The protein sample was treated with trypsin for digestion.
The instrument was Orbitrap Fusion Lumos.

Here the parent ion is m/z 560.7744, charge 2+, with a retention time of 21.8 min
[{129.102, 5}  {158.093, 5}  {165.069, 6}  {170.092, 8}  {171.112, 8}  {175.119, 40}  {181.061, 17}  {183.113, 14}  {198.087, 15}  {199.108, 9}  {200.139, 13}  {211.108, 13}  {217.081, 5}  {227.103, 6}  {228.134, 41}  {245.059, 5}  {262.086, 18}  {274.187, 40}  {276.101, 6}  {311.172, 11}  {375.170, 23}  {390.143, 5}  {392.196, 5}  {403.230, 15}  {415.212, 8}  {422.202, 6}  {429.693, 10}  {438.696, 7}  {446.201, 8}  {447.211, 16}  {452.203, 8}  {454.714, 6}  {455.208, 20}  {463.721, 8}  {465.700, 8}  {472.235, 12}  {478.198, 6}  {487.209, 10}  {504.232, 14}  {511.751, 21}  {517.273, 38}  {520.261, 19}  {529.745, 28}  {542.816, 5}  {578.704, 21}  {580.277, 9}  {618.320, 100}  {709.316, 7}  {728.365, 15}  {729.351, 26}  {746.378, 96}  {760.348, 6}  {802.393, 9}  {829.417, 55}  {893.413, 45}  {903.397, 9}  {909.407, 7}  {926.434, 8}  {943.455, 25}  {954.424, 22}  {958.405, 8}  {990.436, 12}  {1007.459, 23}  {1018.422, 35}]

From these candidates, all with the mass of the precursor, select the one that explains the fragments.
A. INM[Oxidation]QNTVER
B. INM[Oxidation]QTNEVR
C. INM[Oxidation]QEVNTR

Option B. b and y ions matched: 10 for A, 12 for B and 9 for C.

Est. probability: 99%
Assignments: y(1)-NH3 (158.09); y(1) (175.12); a(2) (200.14); b(2)-NH3 (211.11); b(2) (228.13); internal NM[Oxidation] (262.09); y(2) (274.19); internal M[Oxidation]Q (276.10); b(3)-CH4SO (311.17); b(3) (375.17); internal NM[Oxidation]Q (390.14); y(3) (403.23); y(7)-CH4SO++ (415.21); y(7)-NH3++ (438.70); y(7)++ (447.21); y(8)-CH4SO++ (472.24); y(8)++ (504.23); y(4) (517.27); y(5) (618.32); y(6)-H2O (728.37); y(6)-NH3 (729.35); y(6) (746.38); y(7)-CH4SO (829.42); y(7) (893.41); y(8)-CH4SO (943.46); y(8)-NH3 (990.44); y(8) (1007.46)